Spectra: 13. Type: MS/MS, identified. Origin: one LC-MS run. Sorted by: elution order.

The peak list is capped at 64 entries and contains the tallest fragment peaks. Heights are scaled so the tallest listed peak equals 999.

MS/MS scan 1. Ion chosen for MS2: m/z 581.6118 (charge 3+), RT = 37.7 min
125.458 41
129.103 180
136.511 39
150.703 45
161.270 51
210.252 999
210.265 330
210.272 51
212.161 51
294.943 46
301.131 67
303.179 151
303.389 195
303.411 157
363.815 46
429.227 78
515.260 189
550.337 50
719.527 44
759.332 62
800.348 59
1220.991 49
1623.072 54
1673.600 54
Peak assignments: {"y3": 303.179, "y5": 515.260, "y7": 759.332, "b3": 429.227}
Potential peptides:
- KYHPDTNKEDPDAGR (0.90)
Modifications: none
Mass error: +6.6 ppm
Matched intensity: 16%
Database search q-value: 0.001

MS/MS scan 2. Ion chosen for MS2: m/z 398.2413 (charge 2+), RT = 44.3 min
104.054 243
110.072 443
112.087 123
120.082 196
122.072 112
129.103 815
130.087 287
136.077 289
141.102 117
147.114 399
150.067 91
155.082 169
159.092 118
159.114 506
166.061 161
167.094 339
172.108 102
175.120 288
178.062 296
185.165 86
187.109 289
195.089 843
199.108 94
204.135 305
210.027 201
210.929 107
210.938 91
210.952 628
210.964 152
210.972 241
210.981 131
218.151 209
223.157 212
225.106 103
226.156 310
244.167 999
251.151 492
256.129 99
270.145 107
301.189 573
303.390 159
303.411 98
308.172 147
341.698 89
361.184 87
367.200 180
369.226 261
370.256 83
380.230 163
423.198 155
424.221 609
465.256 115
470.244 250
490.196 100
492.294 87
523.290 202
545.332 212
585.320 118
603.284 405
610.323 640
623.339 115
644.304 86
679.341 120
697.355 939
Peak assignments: {"y1": 147.114, "y2": 218.151, "y5": 545.332, "y6 2+": 341.698, "b2": 251.151, "y1-H2O": 129.103, "y1-NH3": 130.087, "a2": 223.157, "imm. H": 110.072}
Potential peptides:
- IHVVEAK (0.90)
Modifications: none
Mass error: +3.8 ppm
Matched intensity: 19%
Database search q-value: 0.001

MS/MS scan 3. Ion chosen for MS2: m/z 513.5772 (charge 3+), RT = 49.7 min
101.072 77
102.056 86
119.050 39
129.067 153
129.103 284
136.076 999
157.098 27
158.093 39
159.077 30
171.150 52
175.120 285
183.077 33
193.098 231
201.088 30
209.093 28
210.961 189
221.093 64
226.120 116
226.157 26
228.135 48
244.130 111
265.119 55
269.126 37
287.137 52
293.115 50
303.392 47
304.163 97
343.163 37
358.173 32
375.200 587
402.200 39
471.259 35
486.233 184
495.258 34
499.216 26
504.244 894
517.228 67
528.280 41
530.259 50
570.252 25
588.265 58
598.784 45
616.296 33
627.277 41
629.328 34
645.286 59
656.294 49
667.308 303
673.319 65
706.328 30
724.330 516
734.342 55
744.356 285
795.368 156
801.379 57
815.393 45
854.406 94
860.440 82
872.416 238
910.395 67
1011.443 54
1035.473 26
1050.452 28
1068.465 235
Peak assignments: {"y1": 175.120, "y2": 304.163, "y3": 375.200, "y4": 504.244, "y5": 667.308, "y6": 724.330, "y7": 795.368, "y8": 910.395, "y9": 1011.443, "y10": 1068.465, "y11 2+": 598.784, "y12 2+": 656.294, "y14 2+": 734.342, "b2": 129.067, "b3": 228.135, "b4": 343.163, "b5": 471.259, "b6": 528.280, "b7": 629.328, "b8": 744.356, "b9": 815.393, "b10": 872.416, "b11": 1035.473, "y1-NH3": 158.093, "y2-NH3": 287.137, "y3-NH3": 358.173, "y4-H2O": 486.233, "y10-H2O": 1050.452, "b10-H2O": 854.406, "a2": 101.072, "int(GV-CO)": 129.103, "int(GV)": 157.098, "int(GT)": 159.077, "int(EA-H2O)": 183.077, "int(GY-CO)": 193.098, "int(EA)": 201.088, "int(GY)": 221.093, "int(DK)": 244.130, "int(YE-CO)": 265.119, "int(YE)": 293.115, "int(DKGT)": 402.200, "imm. E": 102.056, "imm. Y": 136.076}
Potential peptides:
- AGVDKGTDAGYEAER (0.99)
Modifications: none
Mass error: +5.8 ppm
Matched intensity: 85%
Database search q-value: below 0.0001
Source protein: Trifunctional enzyme subunit alpha, mitochondrial (Mtpalpha, Q9V397)
Protein positions: 322-336

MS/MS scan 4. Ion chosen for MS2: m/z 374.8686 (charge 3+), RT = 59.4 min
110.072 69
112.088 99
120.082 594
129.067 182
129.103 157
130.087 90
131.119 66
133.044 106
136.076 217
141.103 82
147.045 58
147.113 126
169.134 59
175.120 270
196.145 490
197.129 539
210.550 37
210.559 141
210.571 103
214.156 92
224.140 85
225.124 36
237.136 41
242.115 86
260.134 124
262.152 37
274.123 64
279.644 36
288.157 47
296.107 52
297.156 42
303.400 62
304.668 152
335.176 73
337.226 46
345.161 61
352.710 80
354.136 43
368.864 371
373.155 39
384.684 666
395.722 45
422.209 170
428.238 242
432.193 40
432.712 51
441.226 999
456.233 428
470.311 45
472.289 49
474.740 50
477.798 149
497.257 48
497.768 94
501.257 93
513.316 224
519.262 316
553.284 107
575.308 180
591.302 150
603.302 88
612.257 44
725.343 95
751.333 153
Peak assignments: {"y1": 175.120, "y4 2+": 304.668, "y5 2+": 384.684, "y6 2+": 441.226, "y7 2+": 497.768, "b7 2+": 474.740, "y3-NH3": 428.238, "y4-NH3": 591.302, "y5-NH3": 751.333, "y6-NH3 2+": 432.712, "b2-H2O": 224.140, "b2-NH3": 225.124, "b3-H2O": 337.226, "b4-H2O": 497.257, "a2": 214.156, "parent-H2O 3+": 368.864, "imm. R-NH3": 112.088, "imm. C(cam)": 133.044, "imm. Y": 136.076}
Potential peptides:
- QILC(cam)YNRR (0.99)
Modifications: carbamidomethylation on C4
Mass error: +6.7 ppm
Matched intensity: 41%
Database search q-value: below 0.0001
Source protein: Mitochondrial-processing peptidase subunit beta (UQCR-C1, Q9VFF0)
Protein positions: 406-413
Probable second peptide in the scan: GRGGAGFPSGMK [z=3] - y1 147.113, y3 335.176, y4 422.209, b6 456.233, y5 519.262, b7 603.302

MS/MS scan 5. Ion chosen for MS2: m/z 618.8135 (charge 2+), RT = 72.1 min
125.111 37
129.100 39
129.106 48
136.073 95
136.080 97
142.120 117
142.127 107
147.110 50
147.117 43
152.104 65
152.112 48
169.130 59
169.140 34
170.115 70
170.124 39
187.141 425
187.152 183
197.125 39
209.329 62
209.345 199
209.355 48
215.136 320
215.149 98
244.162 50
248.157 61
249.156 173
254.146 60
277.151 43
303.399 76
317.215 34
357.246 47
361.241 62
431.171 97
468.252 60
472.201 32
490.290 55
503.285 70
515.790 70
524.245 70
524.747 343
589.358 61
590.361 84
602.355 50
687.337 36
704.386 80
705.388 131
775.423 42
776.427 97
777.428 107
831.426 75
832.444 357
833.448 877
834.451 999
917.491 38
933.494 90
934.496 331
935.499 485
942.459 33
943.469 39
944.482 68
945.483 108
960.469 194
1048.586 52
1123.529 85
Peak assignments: {"y1": 147.110, "y3": 317.215, "y5": 503.285, "y6": 602.355, "y8": 831.426, "y9": 960.469, "y10": 1123.529, "b2": 277.151, "y9-H2O": 942.459, "a2": 249.156, "imm. Y": 136.073, "y9-H2O M+1": 943.469}
Potential peptides:
- IYENDVGEGLK (0.90)
Modifications: none
Mass error: +7.3 ppm
Matched intensity: 11%
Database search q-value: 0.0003
Source protein: Uncharacterized protein, isoform B (Abhd18, Q8IQI5)
Protein positions: 483-493

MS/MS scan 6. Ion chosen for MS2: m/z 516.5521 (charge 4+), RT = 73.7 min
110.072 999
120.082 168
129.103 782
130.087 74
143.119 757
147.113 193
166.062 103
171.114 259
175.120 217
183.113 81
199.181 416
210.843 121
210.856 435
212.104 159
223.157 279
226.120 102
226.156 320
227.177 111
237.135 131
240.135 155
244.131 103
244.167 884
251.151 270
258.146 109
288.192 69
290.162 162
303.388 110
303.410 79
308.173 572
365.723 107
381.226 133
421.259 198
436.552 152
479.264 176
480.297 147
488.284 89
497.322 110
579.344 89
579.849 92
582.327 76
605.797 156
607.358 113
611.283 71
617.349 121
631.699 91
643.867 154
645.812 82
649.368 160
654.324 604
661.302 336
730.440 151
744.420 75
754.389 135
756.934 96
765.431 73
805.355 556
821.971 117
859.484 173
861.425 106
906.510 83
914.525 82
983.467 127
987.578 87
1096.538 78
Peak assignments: {"y1": 147.113, "y2": 244.167, "y3": 381.226, "y4": 480.297, "y5": 617.349, "y6": 730.440, "y6 2+": 365.723, "y7": 859.484, "y8": 987.578, "y10 2+": 579.344, "y11 2+": 643.867, "y13 2+": 765.431, "y14 2+": 821.971, "y16 3+": 631.699, "b2": 171.114, "b3": 308.173, "b4": 421.259, "b6": 649.368, "b8": 906.510, "y1-H2O": 129.103, "y1-NH3": 130.087, "y2-H2O": 226.156, "b3-H2O": 290.162, "a2": 143.119, "int(IL-CO)": 199.181, "int(HI-CO)": 223.157, "int(IL)": 227.177, "int(VH)": 237.135, "int(KE-H2O)": 240.135, "int(DK)": 244.131, "int(HI)": 251.151, "int(KE)": 258.146, "int(HILD)": 479.264, "imm. H": 110.072, "y10 2+ M+1": 579.849}
Potential peptides:
- AVHILDKEAVKEIHVHPK (0.99)
Modifications: none
Mass error: +5.1 ppm
Matched intensity: 65%
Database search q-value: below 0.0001

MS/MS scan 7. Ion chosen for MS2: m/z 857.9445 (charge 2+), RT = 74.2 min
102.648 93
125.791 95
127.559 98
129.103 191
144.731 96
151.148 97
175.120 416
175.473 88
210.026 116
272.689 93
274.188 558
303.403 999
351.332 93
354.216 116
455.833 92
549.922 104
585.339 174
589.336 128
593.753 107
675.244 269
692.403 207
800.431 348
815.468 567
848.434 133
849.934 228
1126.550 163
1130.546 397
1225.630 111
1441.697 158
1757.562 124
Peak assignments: {"y1": 175.120, "y2": 274.188, "y5": 589.336, "y10": 1130.546, "y14 2+": 800.431, "b5": 585.339, "b10": 1126.550, "b11": 1225.630, "b13": 1441.697}
Potential peptides:
- DVTLRPNSNEVSEVR (0.90)
Modifications: none
Mass error: +5.8 ppm
Matched intensity: 38%
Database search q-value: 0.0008

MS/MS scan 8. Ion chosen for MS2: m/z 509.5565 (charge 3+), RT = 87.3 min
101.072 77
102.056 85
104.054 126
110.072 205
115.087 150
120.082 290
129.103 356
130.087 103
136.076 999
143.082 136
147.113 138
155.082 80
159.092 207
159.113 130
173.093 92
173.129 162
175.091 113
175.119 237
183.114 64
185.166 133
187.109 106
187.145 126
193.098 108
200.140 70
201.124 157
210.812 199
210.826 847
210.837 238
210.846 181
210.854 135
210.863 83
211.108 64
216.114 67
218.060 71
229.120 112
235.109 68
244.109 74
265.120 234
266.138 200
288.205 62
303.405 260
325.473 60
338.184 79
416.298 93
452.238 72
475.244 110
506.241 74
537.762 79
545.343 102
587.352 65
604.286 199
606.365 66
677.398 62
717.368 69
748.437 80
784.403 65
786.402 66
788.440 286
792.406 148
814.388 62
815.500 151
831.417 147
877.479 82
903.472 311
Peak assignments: {"y1": 175.119, "y2": 338.184, "y3": 475.244, "y4": 604.286, "y5": 717.368, "y6": 831.417, "y8 2+": 537.762, "y6-NH3": 814.388, "a2": 265.120, "imm. E": 102.056, "imm. H": 110.072, "imm. Y": 136.076, "imm. W": 159.092}
Potential peptides:
- YEC(cam)GWNIEHYR (0.99)
Modifications: carbamidomethylation on C3
Mass error: +4.5 ppm
Matched intensity: 27%
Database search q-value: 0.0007
Source protein: RE27477p (Dmel\CG13295, Q9VRT6)
Protein positions: 222-232

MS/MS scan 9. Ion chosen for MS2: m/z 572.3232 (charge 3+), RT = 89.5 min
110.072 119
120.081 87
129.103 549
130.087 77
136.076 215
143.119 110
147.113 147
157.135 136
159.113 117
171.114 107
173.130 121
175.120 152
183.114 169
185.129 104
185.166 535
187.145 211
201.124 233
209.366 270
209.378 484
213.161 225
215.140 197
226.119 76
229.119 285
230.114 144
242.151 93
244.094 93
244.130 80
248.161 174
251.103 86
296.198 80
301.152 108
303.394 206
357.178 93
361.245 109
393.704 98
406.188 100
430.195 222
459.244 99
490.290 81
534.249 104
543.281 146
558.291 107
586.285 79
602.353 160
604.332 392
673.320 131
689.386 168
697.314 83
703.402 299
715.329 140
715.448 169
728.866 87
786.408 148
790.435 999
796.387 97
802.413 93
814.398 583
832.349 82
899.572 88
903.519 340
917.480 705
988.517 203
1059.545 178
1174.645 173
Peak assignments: {"y1": 147.113, "y5": 602.353, "y6": 689.386, "y8": 917.480, "y8 2+": 459.244, "y9": 988.517, "b2": 213.161, "y1-H2O": 129.103, "y1-NH3": 130.087, "y7-H2O": 802.413, "b3-H2O": 296.198, "a2": 185.166, "int(ASA)": 230.114, "int(ASAA)": 301.152}
Potential peptides:
- VLTLASAAAPMSPETKK (0.90)
Modifications: none
Mass error: +8.3 ppm
Matched intensity: 27%
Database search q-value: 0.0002
Source protein: Very long-chain-fatty-acid--CoA ligase bubblegum (bgm, Q9V3S9)
Protein positions: 390-406
Probable second peptide in the scan: LDADKDGVISVNEITK [z=3] - b2 229.119, y2 248.161, y3 361.245, y4 490.290, b5 543.281, y5 604.332, y6 703.402, b7 715.329, y7 790.435, b8 814.398, y8 903.519

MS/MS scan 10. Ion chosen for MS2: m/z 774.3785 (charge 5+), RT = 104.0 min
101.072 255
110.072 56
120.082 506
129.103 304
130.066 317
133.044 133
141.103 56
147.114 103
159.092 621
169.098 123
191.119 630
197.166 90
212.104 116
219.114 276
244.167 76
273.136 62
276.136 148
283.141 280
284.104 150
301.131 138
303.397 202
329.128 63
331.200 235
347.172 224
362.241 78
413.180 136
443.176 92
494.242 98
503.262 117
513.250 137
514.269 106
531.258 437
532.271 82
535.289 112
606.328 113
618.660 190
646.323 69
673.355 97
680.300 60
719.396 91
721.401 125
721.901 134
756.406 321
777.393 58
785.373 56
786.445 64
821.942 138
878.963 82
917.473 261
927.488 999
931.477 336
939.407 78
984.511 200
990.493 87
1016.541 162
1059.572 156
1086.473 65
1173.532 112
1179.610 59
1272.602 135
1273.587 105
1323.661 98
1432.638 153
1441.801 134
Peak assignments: {"y1": 147.114, "y3": 362.241, "y6": 719.396, "y8": 931.477, "y9": 1059.572, "y13": 1441.801, "y13 2+": 721.401, "y15 2+": 821.942, "y16 2+": 878.963, "y17 2+": 927.488, "y17 3+": 618.660, "y18 2+": 984.511, "b2": 219.114, "b3": 347.172, "b4": 494.242, "b10": 1173.532, "b11": 1272.602, "b12": 1432.638, "y1-H2O": 129.103, "a2": 191.119, "int(PA-CO)": 141.103, "int(PA)": 169.098, "int(NP)": 212.104, "int(NW-CO)": 273.136, "int(FQ)": 276.136, "int(PAN)": 283.141, "int(NW)": 301.131, "int(C(cam)PA)": 329.128, "int(NPNS)": 413.180, "int(C(cam)PAN)": 443.176, "imm. Q": 101.072, "imm. H": 110.072, "imm. F": 120.082, "imm. C(cam)": 133.044, "imm. W": 159.092, "y13 2+ M+1": 721.901}
Potential peptides:
- AFQFVEQHGEVC(cam)PANWNPNSNPATIKPDVEESKK (0.90)
Modifications: carbamidomethylation on C12
Mass error: +6.2 ppm
Matched intensity: 66%
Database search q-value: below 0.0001
Source protein: Thioredoxin-dependent peroxide reductase, mitochondrial (Prx3, Q9VEJ0)
Protein positions: 195-228

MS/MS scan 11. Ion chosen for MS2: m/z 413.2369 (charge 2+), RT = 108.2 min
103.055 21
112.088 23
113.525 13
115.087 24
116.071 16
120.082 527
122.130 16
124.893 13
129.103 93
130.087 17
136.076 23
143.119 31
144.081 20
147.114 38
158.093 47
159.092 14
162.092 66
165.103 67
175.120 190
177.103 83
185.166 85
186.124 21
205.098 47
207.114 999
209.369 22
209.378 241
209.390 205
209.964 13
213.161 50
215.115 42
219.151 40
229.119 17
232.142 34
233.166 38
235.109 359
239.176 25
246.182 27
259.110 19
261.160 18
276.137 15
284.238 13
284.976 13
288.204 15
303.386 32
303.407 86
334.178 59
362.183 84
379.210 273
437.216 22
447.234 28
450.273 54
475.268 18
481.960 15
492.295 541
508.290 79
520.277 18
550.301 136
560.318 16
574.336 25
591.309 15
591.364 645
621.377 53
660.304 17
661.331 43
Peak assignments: {"y1": 175.120, "y2": 232.142, "y3": 379.210, "y4": 492.295, "y5": 591.364, "b2": 235.109, "b3": 334.178, "y1-NH3": 158.093, "y2-NH3": 215.115, "y3-NH3": 362.183, "y4-NH3": 475.268, "y5-NH3": 574.336, "a2": 207.114, "int(FG-CO)": 177.103, "int(VI-CO)": 185.166, "int(FG)": 205.098, "int(VI)": 213.161, "int(IF-CO)": 233.166, "int(IF)": 261.160, "imm. R-NH3": 112.088, "imm. F": 120.082}
Potential peptides:
- SFVIFGR (0.98)
Modifications: none
Mass error: +5.8 ppm
Matched intensity: 70%
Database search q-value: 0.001
Source protein: Cytochrome c oxidase assembly protein COX20, mitochondrial (l(3)87Df, Q9VG00)
Protein positions: 11-17

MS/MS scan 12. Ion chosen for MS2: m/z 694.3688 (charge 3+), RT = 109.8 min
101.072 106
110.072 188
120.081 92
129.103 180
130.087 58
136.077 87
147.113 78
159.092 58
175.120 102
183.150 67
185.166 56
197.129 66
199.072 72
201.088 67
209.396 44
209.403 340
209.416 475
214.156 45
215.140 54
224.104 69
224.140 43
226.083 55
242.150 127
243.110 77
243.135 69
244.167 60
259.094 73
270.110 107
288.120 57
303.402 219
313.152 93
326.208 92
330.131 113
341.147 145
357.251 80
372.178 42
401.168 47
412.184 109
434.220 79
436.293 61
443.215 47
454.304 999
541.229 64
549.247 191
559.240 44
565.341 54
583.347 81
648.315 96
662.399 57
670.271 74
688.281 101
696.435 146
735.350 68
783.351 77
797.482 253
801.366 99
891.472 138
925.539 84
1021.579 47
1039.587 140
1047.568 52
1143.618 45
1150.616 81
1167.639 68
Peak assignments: {"y1": 147.113, "y3": 357.251, "y4": 454.304, "y5": 583.347, "y6": 696.435, "y7": 797.482, "y8": 925.539, "y9": 1039.587, "y10": 1167.639, "b3": 288.120, "b6": 559.240, "b7": 688.281, "b8": 801.366, "y1-H2O": 129.103, "y1-NH3": 130.087, "y4-H2O": 436.293, "y5-H2O": 565.341, "y9-H2O": 1021.579, "y10-NH3": 1150.616, "b2-H2O": 199.072, "b3-H2O": 270.110, "b4-H2O": 341.147, "b5-H2O": 412.184, "b6-H2O": 541.229, "b7-H2O": 670.271, "b8-H2O": 783.351, "int(TL-H2O)": 197.129, "int(AE)": 201.088, "int(IQ-CO)": 214.156, "int(TL)": 215.140, "int(IQ)": 242.150, "int(QN)": 243.110, "int(EL)": 243.135, "int(EE)": 259.094, "int(AEE)": 330.131, "int(EEL)": 372.178, "int(AAEE)": 401.168, "int(AEEL)": 443.215, "imm. Q": 101.072}
Potential peptides:
- ESAAAEELIQNQTLEPPLK (0.99)
Modifications: none
Mass error: +7.6 ppm
Matched intensity: 60%
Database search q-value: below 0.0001
Source protein: Lon protease homolog, mitochondrial (Lon, Q7KUT2)
Protein positions: 254-272

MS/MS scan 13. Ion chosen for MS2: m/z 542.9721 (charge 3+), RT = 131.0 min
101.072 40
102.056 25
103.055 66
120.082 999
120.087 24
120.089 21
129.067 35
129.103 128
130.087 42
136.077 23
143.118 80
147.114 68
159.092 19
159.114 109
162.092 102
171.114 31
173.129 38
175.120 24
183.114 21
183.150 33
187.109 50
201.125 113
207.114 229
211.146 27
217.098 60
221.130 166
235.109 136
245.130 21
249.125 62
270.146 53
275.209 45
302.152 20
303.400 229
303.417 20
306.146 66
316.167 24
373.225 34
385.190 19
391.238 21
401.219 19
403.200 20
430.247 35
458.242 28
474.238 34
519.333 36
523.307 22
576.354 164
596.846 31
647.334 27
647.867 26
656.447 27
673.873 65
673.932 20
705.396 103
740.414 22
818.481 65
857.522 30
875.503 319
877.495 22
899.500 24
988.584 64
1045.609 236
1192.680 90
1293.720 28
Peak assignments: {"y1": 147.114, "y2": 275.209, "y4": 519.333, "y5": 576.354, "y6": 705.396, "y7": 818.481, "y8": 875.503, "y9": 988.584, "y10": 1045.609, "y10 2+": 523.307, "y11": 1192.680, "y11 2+": 596.846, "y12": 1293.720, "y14 2+": 740.414, "b2": 235.109, "y1-H2O": 129.103, "y1-NH3": 130.087, "b2-H2O": 217.098, "b3-H2O": 316.167, "a2": 207.114, "int(GL-CO)": 143.118, "int(SV-CO)": 159.114, "int(GL)": 171.114, "int(VT-CO)": 173.129, "int(VT-H2O)": 183.114, "int(SV)": 187.109, "int(VT)": 201.125, "int(TF-CO)": 221.130, "int(PF)": 245.130, "int(TF)": 249.125, "int(GPF)": 302.152, "int(TFG)": 306.146, "int(PFK)": 373.225, "int(GPFK)": 430.247, "imm. E": 102.056, "imm. F": 120.082}
Potential peptides:
- FSVTFGLGLEGPFKK (0.99)
Modifications: none
Mass error: +7.8 ppm
Matched intensity: 77%
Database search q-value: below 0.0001
Source protein: Serpin, putative (Spn43Ab, Q9U5W8)
Protein positions: 291-305

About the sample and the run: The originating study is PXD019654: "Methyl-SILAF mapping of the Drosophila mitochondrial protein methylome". The sample analysed here came from Drosophila melanogaster. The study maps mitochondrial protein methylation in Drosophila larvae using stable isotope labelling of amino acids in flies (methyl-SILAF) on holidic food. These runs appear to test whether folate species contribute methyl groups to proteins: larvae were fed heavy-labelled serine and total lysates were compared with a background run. Protein digestion was performed with trypsin. MS2 fragmentation method: HCD.